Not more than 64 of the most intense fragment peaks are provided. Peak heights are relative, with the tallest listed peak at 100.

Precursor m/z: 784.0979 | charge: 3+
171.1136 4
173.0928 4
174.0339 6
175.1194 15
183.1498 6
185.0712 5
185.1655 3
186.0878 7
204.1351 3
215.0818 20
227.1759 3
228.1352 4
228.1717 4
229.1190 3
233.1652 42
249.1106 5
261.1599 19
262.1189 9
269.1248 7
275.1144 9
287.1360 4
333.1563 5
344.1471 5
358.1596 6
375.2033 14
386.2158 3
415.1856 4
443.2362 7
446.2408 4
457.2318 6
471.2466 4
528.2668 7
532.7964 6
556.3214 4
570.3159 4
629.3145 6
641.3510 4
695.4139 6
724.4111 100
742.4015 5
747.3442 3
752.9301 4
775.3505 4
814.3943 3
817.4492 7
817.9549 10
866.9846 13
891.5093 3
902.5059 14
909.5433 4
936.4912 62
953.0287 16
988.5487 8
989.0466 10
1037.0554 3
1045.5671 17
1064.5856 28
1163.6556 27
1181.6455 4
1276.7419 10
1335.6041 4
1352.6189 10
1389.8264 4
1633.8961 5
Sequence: LFNATAVEDLIVKPDPALGPGGR - near certain
Mods: none; Calculated monoisotopic mass: 2349.2692 Da; Precursor mass error: +1.1 ppm; Intensity explained: 81%; Protein match: Thiamine thiazole synthase, chloroplastic (THI1, A8J9T5); Protein's organism: Chlamydomonas reinhardtii; Neutral mass: 2349.272 Da
Fragment annotation:
y(1)	175.1194
y(4)	386.2158
y(5)	443.2362
y(6)	556.3214
y(8)	724.4111
y(10)	936.4912
y(11)	1064.5856
y(11)^2+	532.7964
y(12)	1163.6556
y(13)	1276.7419
y(14)	1389.8264
y(14)^2+	695.4139
y(15)^2+	752.9301
y(16)	1633.8961
y(16)^2+	817.4492
y(17)^2+	866.9846
y(18)^2+	902.5059
y(19)^2+	953.0287
y(20)^2+	988.5487
y(21)^2+	1045.5671
b(2)	261.1599
b(3)	375.2033
b(4)	446.2408
y(21)-NH3^2+	1037.0554
a(2)	233.1652
internal-AV	171.1136
internal-AT	173.0928
internal-NA	186.0878
internal-LI	227.1759
internal-VK	228.1717
internal-VE	229.1190
internal-FN	262.1189
internal-GPGG	269.1248
internal-NAT	287.1360
internal-FNA	333.1563
internal-VED	344.1471
internal-EDL	358.1596
internal-AVED	415.1856
internal-VEDL	457.2318
internal-EDLI	471.2466
y(16)^2+ iso1	817.9549
y(20)^2+ iso1	989.0466

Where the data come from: Sample: Chlamydomonas reinhardtii. enzyme=trypsin. Instrument for these spectra: Orbitrap Exploris 480.